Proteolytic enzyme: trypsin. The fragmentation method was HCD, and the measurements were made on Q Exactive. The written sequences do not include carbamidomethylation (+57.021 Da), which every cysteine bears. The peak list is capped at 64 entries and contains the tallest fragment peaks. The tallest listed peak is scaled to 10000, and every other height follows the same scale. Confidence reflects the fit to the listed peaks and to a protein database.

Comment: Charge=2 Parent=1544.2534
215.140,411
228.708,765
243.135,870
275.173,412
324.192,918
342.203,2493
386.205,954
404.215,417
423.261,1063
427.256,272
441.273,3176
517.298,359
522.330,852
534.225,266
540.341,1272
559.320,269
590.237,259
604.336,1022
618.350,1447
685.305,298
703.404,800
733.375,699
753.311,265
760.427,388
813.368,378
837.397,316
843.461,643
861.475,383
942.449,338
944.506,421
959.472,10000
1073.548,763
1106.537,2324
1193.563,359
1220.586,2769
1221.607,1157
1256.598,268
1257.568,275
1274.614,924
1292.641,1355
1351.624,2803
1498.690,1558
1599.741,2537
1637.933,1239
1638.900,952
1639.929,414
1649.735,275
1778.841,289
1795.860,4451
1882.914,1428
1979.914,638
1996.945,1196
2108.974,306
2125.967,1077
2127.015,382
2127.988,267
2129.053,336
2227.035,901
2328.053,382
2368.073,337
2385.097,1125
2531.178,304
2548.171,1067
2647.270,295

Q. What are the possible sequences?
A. ELVVVYGTTENSPVTFMNFPEDTLEQK [near certain]

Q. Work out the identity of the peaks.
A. y8+ = 959.47 | y15+ = 1795.86 | b4+ = 441.27 | y11+ = 1351.62 | y10+ = 1220.59 | y13+ = 1599.74 | b3+ = 342.20 | y9+ = 1106.54 | y12+ = 1498.69 | y5+ = 618.35 | y16+ = 1882.91 | b12+ = 1292.64 | b5+ = 540.34 | y17+ = 1996.95 | y21+ = 2385.10 | y18+ = 2125.97 | y22+ = 2548.17 | b4-H2O+ = 423.26 | y3-H2O+ = 386.21 | b3-H2O+ = 324.19 | y19+ = 2227.04 | b2+ = 243.14 | b5-H2O+ = 522.33 | b6+ = 703.40 | b10-H2O+ = 1073.55 | y6+ = 733.38 | b8-H2O+ = 843.46 | y17-NH3+ = 1979.91 | b9-H2O+ = 944.51 | y3+ = 404.22 | y2+ = 275.17 | a2+ = 215.14 | b7+ = 760.43 | b8+ = 861.48 | y4+ = 517.30 | y8-NH3+ = 942.45 | y21-NH3+ = 2368.07 | b19+ = 2129.05 | y18-NH3+ = 2108.97 | internal PEDTLE = 685.31 | y15-NH3+ = 1778.84

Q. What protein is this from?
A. Medium-chain acyl-CoA ligase ACSF2, mitochondrial (Acsf2, Q8VCW8), residues 403 to 429.

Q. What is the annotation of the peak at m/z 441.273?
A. The peak at m/z 441.273 is assigned to b4+, which represents the first 4 residues (ELVV), charge 1+.

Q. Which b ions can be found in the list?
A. b2, b3, b4, b5, b6, b7, b8, b12 and b19.